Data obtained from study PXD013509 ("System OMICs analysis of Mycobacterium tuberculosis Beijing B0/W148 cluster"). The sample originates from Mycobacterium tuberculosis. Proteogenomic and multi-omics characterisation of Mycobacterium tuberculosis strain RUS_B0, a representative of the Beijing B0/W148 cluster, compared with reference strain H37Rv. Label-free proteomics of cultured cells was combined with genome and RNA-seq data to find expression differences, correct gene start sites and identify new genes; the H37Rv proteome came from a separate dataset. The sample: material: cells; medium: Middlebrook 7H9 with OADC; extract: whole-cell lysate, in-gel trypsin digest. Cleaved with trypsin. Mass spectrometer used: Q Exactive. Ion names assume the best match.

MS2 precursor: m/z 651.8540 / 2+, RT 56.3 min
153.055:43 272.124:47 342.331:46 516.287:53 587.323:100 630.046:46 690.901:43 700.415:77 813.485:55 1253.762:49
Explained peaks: 516.287 (y5), 587.323 (y6), 700.415 (y7), 813.485 (y8), 272.124 (b3-H2O)
Putative IDs:
  TSTAELLAGNGLR: 90%
Modifications: none
Precursor mass error: -0.4 ppm
Explained intensity: 59%
Bond coverage: 4 of 12
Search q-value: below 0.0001
Protein: Arylsulfatase AtsD (atsD, A0A2I7W4C5)